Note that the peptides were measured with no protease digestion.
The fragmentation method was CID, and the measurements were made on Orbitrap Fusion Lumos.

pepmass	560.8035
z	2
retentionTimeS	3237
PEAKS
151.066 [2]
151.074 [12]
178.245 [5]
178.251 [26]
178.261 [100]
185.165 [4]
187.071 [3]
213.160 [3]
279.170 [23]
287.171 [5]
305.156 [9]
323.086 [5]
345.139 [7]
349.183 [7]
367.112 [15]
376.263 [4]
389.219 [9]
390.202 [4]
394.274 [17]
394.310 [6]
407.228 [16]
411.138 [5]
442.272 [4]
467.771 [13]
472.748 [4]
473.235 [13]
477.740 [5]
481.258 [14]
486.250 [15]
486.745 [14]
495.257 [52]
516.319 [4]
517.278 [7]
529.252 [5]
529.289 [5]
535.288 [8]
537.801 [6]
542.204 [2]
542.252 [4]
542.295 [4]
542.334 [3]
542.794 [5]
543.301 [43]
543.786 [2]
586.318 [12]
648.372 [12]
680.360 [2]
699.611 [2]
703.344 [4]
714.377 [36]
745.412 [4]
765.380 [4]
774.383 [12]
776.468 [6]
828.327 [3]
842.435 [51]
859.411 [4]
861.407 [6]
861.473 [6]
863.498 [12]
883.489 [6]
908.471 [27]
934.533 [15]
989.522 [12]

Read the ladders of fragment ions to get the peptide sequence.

The precursor ion (m/z 560.8035, charge 2+) has a neutral mass of 1119.592 Da.

We read the y series from the C-terminus, starting from water plus a proton (19.018):
y2 279.170: +260.152 = possibly F + L/I
y3 407.228: +128.058 = Q
y4 535.288: +128.060 = Q
y5 648.372: +113.084 = L/I
y6 776.468: +128.096 = K
y7 863.498: +87.030 = S
y8 934.533: +71.035 = A
Gap from the last y ion to MH+: 186.07 = possibly W, or A + D, or E + G

Here is the b series, read from the N-terminus and starting from a proton (1.007):
b(n) 187.071: +186.064 = possibly W, or A + D, or E + G
b(n) 345.139: +158.068 = possibly A + S, or G + T
b(n) 473.235: +128.096 = K
b(n) 586.318: +113.083 = L/I
b(n) 714.377: +128.059 = Q
b(n) 842.435: +128.058 = Q
MH+ minus water minus the last b ion: 260.15 = possibly F + L/I

What the steps support is <gap 186.064>ASKLQQ<gap 260.152>; they leave the rest open. L is written for L/I.

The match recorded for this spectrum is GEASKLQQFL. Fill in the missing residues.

186.064 Da is GE, whose residues add up to 186.064.
260.152 Da is FL, whose residues add up to 260.152.
Calculated mass 1119.592 Da; observed 1119.592 Da.

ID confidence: 99%
Marked peaks: 495.257 is b9(2+); 842.435 is b8; 714.377 is b7; 279.170 is y2; 407.228 is y3; 486.250 is b9-H2O(2+); 934.533 is y8; 486.745 is b9-NH3(2+); 473.235 is b5; 467.771 is y8(2+); 586.318 is b6; 648.372 is y5; 863.498 is y7; 389.219 is y3-H2O; 535.288 is y4; 517.278 is y4-H2O; 345.139 is b4; 776.468 is y6; 287.171 is ASK internal; 390.202 is y3-NH3; 187.071 is b2
Likely co-fragmented peptide: VLYEKDIQL (2+), giving 213.160 is b2; 745.412 is y6; 861.473 is b7; 908.471 is y7; 989.522 is b8